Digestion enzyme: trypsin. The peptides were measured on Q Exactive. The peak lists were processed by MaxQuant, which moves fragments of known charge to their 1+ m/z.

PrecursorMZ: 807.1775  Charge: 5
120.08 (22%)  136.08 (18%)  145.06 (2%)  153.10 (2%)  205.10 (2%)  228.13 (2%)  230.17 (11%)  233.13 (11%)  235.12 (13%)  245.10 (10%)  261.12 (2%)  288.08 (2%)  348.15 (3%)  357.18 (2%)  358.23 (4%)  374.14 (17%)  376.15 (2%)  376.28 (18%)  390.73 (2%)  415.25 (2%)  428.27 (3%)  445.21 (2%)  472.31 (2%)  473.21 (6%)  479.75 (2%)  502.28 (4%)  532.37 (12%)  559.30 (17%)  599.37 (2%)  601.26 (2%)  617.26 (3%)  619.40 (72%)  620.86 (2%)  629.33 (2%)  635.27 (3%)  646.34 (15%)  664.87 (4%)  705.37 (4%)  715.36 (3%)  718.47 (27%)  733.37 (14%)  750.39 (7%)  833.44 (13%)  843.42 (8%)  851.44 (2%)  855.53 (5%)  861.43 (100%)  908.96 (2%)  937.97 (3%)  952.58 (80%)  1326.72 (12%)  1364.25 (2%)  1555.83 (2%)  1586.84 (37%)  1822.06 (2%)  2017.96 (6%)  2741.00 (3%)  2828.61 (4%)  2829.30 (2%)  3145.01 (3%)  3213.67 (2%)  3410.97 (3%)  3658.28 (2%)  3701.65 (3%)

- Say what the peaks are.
  376.28 y(1) +K(tmt), 532.37 y(3) +GV, 619.40 y(4) +S, 718.47 y(5) +V, 855.53 y(6) +H, 428.27 y(6)²⁺, 952.58 y(7) +P, 1326.72 y(11), 1586.84 y(13) +PY, 851.44 y(14)²⁺ +D, 908.96 y(15)²⁺ +D, 2017.96 y(18) +GSG, 358.23 b(1) +(tmt)-Q, 415.25 b(2) +G, 502.28 b(3) +S, 559.30 b(4) +G, 646.34 b(5) +S, 733.37 b(6) +S, 861.43 b(7) +Q, 715.36 b(6)-H2O, 843.42 b(7)-H2O, 705.37 a(6), 833.44 a(7), 145.06 internal-GS, 205.10 internal-GF, 228.13 internal-VQ, 233.13 internal-PY-CO, 235.12 internal-PH, 245.10 internal-PM(ox), 261.12 internal-PY, 288.08 internal-GDD, 348.15 internal-PYS, 357.18 internal-EVQ, 374.14 internal-PM(ox)E, 376.15 internal-M(ox)EV, 473.21 internal-PM(ox)EV, 601.26 internal-PM(ox)EVQ, 635.27 internal-PYSSAE, 120.08 immonium F, 136.08 immonium Y, 230.17 cleaved tag

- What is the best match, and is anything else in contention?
  (tmt)-QGSGSSQPM(ox)EVQEGYGFGSGDDPYSSAEPHVSGVK(tmt)
Confidence: very strong, 99%
Also possible: none close

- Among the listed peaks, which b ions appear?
  b1, b2, b3, b4, b5, b6 and b7.

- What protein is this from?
  Transcription intermediary factor 1-beta (TRIM28, Q13263), residues 435 to 469.

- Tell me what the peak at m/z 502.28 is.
  m/z 502.28 is assigned as b(3), that is, the first 3 residues (QGS), charge 1+.